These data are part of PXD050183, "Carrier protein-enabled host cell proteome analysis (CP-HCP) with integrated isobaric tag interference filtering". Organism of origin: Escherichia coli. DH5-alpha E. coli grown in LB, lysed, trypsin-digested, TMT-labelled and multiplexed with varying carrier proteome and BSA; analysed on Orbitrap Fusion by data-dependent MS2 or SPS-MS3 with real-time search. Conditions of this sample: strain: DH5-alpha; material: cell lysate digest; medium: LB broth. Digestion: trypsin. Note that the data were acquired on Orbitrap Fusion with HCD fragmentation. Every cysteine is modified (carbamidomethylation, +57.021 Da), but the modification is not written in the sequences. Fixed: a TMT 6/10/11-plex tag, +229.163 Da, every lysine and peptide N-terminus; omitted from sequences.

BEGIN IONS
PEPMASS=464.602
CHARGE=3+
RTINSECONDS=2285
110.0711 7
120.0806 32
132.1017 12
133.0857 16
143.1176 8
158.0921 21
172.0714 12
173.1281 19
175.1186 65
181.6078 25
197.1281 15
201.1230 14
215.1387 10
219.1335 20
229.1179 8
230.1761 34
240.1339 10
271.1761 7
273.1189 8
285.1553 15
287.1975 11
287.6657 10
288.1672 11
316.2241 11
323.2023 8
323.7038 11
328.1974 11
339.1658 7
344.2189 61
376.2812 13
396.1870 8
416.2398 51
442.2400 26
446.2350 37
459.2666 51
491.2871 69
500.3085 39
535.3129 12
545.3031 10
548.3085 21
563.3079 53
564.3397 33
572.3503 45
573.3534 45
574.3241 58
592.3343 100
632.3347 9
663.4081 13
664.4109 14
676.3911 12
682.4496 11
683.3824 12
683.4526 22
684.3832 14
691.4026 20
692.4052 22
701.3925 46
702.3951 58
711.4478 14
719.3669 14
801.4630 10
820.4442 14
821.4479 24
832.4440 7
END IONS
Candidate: GGFTVELNGIR
Estimated confidence: almost certain, 99%
Not ruled out: none
Modified residues: only the fixed ones
Chemical formula: C59[13C]4H103N16[15N]O18
Calculated mass: 1390.7772 Da
Intensity explained: 51%
Bonds covered: 7 of 10
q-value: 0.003
Protein match: Small ribosomal subunit protein bS1 (rpsA, P0AG69)
Residues: 118-128
Species: Escherichia coli
Residues whose order the peaks leave open: G1-G2, N8-I10
Matched peaks: 120.0806 Imm-F, 158.0921 y1-NH3, 172.0714 int. NG, 173.1281 int. TV-CO, 175.1186 y1, 201.1230 int. TV, 229.1179 int. VE, 271.1761 y2-NH3, 285.1553 int. LNG, 316.2241 a2, 328.1974 y3-NH3, 344.2189 b2, 442.2400 y4-NH3, 459.2666 y4, 491.2871 b3, 564.3397 a4, 572.3503 y5, 574.3241 b4-H2O, 592.3343 b4, 663.4081 a5, 683.3824 y6-H2O, 691.4026 b5, 701.3925 y6, 820.4442 b6